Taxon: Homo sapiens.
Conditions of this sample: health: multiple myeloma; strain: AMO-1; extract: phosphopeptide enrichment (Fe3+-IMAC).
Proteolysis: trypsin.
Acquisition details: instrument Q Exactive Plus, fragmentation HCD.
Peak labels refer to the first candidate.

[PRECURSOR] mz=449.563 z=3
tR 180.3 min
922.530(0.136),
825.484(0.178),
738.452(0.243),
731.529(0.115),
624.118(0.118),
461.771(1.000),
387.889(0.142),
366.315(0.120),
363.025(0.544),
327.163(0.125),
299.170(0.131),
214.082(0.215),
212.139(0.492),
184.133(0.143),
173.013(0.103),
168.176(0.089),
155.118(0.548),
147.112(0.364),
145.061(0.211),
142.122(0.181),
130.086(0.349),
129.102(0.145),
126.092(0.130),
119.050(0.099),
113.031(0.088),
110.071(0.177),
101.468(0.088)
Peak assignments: 147.112 -> y1; 738.452 -> y6; 825.484 -> y7; 922.530 -> y8; 461.771 -> y8++; 145.061 -> b2; 129.102 -> y1-H2O; 130.086 -> y1-NH3; 214.082 -> b3-H3PO4; 327.163 -> b4-H3PO4; 110.071 -> imm. H
Candidates, best first:
- SGS(ph)LPSLHDIIK	0.85
- S(ph)GSLPSLHDIIK	0.15
Modifications: phosphorylation on S3
Molecular formula: C56H96N15O21P
Calculated mass: 1345.6643 Da
Bond coverage: 5 of 11
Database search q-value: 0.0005
Source protein: SUN domain-containing ossification factor (SUCO, Q9UBS9)
Species: Homo sapiens
Measured neutral mass: 1345.667 Da
Residues the ladder does not order: S1-G2, S3-L4, L7-I11